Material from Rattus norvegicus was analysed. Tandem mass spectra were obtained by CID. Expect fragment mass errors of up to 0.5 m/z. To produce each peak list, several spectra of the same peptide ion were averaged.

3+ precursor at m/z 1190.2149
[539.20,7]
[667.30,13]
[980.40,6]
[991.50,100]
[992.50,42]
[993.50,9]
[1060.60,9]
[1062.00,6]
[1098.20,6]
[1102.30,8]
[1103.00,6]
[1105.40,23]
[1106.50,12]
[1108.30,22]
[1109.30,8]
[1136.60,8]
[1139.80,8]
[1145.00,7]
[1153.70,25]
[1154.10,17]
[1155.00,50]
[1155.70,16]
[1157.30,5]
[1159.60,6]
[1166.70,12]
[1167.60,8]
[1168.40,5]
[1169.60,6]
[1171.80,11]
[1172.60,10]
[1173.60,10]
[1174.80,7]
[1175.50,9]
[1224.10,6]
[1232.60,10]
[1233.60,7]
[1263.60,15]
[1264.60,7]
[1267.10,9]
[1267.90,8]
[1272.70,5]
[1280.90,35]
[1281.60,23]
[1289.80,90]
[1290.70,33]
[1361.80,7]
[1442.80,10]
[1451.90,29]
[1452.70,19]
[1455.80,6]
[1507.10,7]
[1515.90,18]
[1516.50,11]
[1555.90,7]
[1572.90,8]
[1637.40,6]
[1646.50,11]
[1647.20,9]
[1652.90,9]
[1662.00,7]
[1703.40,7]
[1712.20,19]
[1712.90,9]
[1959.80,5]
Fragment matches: y4 (539.20), y5 +Q (667.30), y8 +PNI (991.50), y9 +N (1105.40), y11 +AS (1263.60), y23^2 (1361.80), y26^2 +QFI (1555.90), y28^2 +PD (1662.00), y28^3 (1108.30), y29^3 +F (1157.30), b13 (1455.80), b17 (1959.80), b17^2 (980.40), b18^2 +C(cam) (1060.60), b19^2 +W (1153.70), b21^2 +AS (1232.60), b22^2 +N (1289.80), b25^2 +PNI (1451.90), b26^2 +Q (1515.90), b27^2 +N (1572.90), b28^2 +F (1646.50), b29^2 +M (1712.20), y10-17 (1175.50), y28-18^2 (1652.90), b10-18 (1136.60), b25-18^2 (1442.80), b28-18^2 (1637.40), b22-18^2 or b22-17^2 (1280.90), y8+i (992.50), y9+i (1106.50), y11+i (1264.60)
Sequences that fit: {"VFPDQFIHLGGDEVEFEC(cam)WASNPNIQNFMK": "99%"}
Mods: carbamidomethylation on C18
Chemical formula: C162H230N40O48S2
Intensity explained: 61%
Cleavages seen: 15 of 29
Source protein: Beta-hexosaminidase subunit beta (Hexb, Q6AXR4)
Position in protein: 321-350
Residues the ladder does not order: P3-D4, Q5-I7, H8-E13, V14-E17, A20-S21, P23-I25